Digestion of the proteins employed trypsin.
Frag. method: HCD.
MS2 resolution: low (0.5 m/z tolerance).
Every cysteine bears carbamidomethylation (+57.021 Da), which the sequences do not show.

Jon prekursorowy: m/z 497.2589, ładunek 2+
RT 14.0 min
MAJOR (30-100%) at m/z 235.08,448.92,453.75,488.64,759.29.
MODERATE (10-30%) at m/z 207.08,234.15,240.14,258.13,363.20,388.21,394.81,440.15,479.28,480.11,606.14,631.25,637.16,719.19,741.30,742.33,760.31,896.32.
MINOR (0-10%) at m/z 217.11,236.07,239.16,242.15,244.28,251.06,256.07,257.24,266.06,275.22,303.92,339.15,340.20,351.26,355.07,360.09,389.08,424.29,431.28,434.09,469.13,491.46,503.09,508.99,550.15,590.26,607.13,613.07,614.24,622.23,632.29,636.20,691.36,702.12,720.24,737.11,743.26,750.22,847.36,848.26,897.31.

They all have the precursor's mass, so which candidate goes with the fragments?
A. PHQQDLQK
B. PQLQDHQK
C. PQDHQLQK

A, which is PHQQDLQK. Matched b and y ion counts: 16 for A, 8 for B and 11 for C.

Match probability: 0.99
Assignments: y2 +QK (275.22), y3 +L (388.21), y5 +QD (631.25), y6 +Q (759.29), y7 +H (896.32), y7++ (448.92), b2 +PH (235.08), b3 +Q (363.20), b5 +QD (606.14), b6 +L (719.19), b7 +Q (847.36), y2-NH3 (258.13), y5-NH3 (614.24), y6-H2O (741.30), y6-NH3 (742.33), b2-H2O (217.11), a2 (207.08), precursor-H2O++ (488.64), b5 13C (607.13), y5 13C (632.29), b6 13C (720.24), y6-NH3 13C (743.26), y6 13C (760.31), y7 13C (897.31)